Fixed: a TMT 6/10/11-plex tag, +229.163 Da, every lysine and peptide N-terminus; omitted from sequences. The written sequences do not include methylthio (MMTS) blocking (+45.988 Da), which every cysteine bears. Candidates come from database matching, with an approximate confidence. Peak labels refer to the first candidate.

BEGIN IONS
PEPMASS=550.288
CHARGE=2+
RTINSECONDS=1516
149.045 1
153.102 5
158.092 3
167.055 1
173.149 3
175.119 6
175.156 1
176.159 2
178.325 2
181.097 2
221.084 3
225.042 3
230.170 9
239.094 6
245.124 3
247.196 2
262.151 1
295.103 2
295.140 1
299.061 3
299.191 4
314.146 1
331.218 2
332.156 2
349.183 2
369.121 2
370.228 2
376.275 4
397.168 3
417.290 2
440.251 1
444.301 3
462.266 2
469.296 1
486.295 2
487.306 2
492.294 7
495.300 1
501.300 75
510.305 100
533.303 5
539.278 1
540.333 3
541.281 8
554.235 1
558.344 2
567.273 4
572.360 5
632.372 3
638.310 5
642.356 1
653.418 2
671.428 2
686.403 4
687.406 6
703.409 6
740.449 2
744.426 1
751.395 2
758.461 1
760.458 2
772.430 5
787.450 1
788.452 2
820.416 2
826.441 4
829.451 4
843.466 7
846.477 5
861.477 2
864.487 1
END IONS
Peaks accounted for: y_1 175.12, y_2 262.15, y_3 349.18, y_4 462.27, y_5 533.30, y_6 632.37, y_7 703.41, b_1 397.17, b_3 567.27, b_4 638.31, b_5 751.40, y_1-NH3 158.09, y_2-NH3 245.12, y_3-NH3 332.16, b_2-H3PO4 370.23, b_3-H3PO4 469.30, b_4-H3PO4 540.33, b_5-H3PO4 653.42, b_6-H3PO4 740.45, b_6-H2O 820.42, a_3 539.28, parent-H3PO4++ 501.30, parent-H2O++ 541.28, intact tag 230.17
Likeliest peptide: S[+79.9663]AVALSSR
Match confidence: near certain, 99%
PTMs: phosphorylation on S1
Matched intensity: 40%
Backbone bonds with an ion: 7 of 7
Protein: T-box transcription factor TBX15 (Tbx15, O70306)
Position in protein: 7-14
Species: Mus musculus

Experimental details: Source species: Mus musculus. Recorded for this sample: strain: C57BL/6J; material: quadriceps muscle; extract: TiO2 phosphopeptide enrichment (acetyl-lysine flow-through); sex: female; mixed groups: young, aged, aged + Corylin, pooled reference. enzyme=trypsin. The spectra were recorded on Orbitrap Fusion Lumos.